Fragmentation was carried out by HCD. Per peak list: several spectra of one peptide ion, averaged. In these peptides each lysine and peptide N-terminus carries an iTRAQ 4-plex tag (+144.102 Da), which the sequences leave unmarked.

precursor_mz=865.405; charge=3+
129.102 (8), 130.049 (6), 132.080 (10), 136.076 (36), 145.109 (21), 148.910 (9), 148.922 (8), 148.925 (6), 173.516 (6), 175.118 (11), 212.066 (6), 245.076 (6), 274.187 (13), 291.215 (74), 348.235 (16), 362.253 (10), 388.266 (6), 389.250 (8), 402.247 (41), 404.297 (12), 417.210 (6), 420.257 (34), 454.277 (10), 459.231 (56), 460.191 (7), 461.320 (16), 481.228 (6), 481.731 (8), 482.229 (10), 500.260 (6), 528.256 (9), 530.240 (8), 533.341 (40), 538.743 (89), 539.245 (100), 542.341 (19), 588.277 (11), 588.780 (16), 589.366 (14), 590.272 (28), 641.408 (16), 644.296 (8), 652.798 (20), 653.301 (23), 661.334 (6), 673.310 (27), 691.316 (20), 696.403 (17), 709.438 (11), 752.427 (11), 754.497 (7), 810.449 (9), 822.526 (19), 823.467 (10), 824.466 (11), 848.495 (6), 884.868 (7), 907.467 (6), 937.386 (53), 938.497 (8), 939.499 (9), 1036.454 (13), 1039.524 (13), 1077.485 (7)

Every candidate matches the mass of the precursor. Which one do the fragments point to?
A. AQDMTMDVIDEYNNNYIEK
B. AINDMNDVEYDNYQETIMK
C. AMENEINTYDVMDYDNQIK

A, AQDMTMDVIDEYNNNYIEK.

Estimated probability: 0.99
Peak assignments: 291.215 (y1) | 420.257 (y2) | 533.341 (y3) | 696.403 (y4) | 810.449 (y5) | 459.231 (b3) | 590.272 (b4) | 691.316 (b5) | 937.386 (b7) | 1036.454 (b8) | 274.187 (y1-NH3) | 402.247 (y2-H2O) | 907.467 (y6-NH3) | 673.310 (b5-H2O) | 245.076 (int(DE)) | 136.076 (imm(Y)) | 145.109 (cleaved tag)